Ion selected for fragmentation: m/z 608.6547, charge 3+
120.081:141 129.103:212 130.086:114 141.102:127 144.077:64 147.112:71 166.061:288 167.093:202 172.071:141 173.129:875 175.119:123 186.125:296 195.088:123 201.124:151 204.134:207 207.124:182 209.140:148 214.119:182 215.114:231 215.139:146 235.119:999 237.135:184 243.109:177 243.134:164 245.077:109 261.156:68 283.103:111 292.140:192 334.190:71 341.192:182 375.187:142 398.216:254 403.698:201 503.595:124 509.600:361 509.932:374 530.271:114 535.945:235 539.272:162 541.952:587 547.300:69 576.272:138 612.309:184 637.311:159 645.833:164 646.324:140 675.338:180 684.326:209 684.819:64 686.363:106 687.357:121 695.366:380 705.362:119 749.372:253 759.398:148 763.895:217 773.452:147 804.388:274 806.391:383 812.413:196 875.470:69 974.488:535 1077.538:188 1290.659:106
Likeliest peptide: SLPHVNVGTIGHVDH(+57.02)GK, probability 50%; SLPHVNVGTIGHVD(+57.02)HGK, probability 20%
The peaks do not settle the modification site.
Peak annotations for the leading candidate: 147.112 is y1, 204.134 is y2, 398.216 is y3, 612.309 is y5, 749.372 is y6, 375.187 is y6 2+, 806.391 is y7, 403.698 is y7 2+, 1077.538 is y10, 539.272 is y10 2+, 1290.659 is y12, 645.833 is y12 2+, 695.366 is y13 2+, 763.895 is y14 2+, 509.600 is y14 3+, 812.413 is y15 2+, 541.952 is y15 3+, 201.124 is b2, 129.103 is y1-H2O, 130.086 is y1-NH3, 186.125 is y2-H2O, 530.271 is y10-H2O 2+, 637.311 is y12-NH3 2+, 686.363 is y13-H2O 2+, 705.362 is b14-NH3 2+, 173.129 is a2, 334.190 is int(PHV), 547.300 is int(PHVNV), 509.932 is y14 3+ isotope

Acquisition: The sample was digested using trypsin. Instrument = Q Exactive Plus; fragmentation = HCD.